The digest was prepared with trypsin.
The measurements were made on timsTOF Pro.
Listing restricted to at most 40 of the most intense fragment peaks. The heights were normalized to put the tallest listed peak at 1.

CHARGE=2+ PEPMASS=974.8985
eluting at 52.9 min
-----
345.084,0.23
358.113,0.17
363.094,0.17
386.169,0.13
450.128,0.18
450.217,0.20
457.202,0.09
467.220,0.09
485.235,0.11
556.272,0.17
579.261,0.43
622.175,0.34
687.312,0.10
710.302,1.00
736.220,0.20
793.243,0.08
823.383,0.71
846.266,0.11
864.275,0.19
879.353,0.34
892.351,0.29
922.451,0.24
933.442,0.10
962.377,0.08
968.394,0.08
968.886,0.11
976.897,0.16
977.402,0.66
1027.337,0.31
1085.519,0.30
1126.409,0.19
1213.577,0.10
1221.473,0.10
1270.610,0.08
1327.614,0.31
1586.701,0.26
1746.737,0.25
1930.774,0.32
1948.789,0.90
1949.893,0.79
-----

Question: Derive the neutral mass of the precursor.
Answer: 1947.782 Da, where the mass equals 2 times (m/z − 1.00728).

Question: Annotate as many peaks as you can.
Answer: {"450.217": "y4", "579.261": "y5", "710.302": "y6", "823.383": "y7", "922.451": "y8", "1085.519": "y9", "1213.577": "y11", "1270.610": "y12", "1327.614": "y13", "1586.701": "y16", "1746.737": "y17", "363.094": "b3", "450.128": "b4", "622.175": "b6", "736.220": "b8", "793.243": "b9", "864.275": "b10", "1027.337": "b11", "1126.409": "b12", "345.084": "b3-H2O", "846.266": "b10-H2O", "1221.473": "b13-H2O", "1948.789": "precursor"}

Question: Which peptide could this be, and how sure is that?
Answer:
1. DSC(+57.02)SGDGGGAYVLMEDSTK: 0.99

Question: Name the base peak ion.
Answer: What appears at m/z 710.302 is y6, namely the last 6 residues (MEDSTK), charge 1+.

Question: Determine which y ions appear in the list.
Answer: y4, y5, y6, y7, y8, y9, y11, y12, y13, y16 and y17.